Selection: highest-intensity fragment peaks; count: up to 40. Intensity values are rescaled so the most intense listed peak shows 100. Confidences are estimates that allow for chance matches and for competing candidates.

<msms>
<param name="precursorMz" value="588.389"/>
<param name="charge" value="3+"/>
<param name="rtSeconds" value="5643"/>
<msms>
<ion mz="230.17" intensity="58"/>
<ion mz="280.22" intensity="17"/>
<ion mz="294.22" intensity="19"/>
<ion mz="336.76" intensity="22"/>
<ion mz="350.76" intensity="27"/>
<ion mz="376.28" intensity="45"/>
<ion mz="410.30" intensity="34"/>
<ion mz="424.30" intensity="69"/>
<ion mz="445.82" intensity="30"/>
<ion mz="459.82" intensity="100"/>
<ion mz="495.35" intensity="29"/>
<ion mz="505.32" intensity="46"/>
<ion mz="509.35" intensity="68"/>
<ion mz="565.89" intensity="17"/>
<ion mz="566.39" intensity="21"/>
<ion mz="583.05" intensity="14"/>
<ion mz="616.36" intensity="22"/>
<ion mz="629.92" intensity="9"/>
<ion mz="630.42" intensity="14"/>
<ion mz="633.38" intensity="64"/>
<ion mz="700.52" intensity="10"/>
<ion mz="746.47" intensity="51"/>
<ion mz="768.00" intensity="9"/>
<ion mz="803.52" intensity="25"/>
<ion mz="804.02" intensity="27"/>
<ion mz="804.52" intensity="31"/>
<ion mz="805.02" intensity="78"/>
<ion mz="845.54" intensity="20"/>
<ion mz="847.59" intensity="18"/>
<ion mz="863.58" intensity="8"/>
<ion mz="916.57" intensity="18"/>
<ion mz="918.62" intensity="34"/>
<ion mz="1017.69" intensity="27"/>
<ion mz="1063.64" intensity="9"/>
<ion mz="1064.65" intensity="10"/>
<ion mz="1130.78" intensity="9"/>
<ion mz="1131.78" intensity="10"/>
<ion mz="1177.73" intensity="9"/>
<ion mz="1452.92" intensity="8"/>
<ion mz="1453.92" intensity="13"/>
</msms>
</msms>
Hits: {"[+229.1629]-K[+229.1629]LFAVIQEK[+229.1629]": "99%"}
Monoisotopic mass: 1762.1325 Da
Bond coverage: 8 of 8
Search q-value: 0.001
Protein match: Carbon monoxide dehydrogenase (Dhaf_3792, B8FRP8)
Species: Desulfitobacterium hafniense
Observed mass: 1762.145 Da
Assignments:
tag ion 230.17
b1(2+) 294.22
b2(2+) 350.76
y1 376.28
b3(2+) 424.30
b4(2+) 459.82
y2 505.32
b5(2+) 509.35
b6(2+) 565.89
b6(2+) isotope 566.39
y3-17 616.36
b7(2+) 629.92
b7(2+) isotope 630.42
y3 633.38
b2 700.52
y4 746.47
y5 845.54
b3 847.59
y6 916.57
b4 918.62
b5 1017.69
y7 1063.64
y7 isotope 1064.65
b6 1130.78
b6 isotope 1131.78

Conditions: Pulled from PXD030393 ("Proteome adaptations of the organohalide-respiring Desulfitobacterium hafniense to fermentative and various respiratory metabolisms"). The sample originates from Desulfitobacterium hafniense DCB-2. Sample conditions: strain: DCB-2; material: cells; extract: OFF-Gel peptide fraction; fraction: 11. Proteins were proteolysed with trypsin. Acquisition: HCD on Orbitrap Fusion Lumos.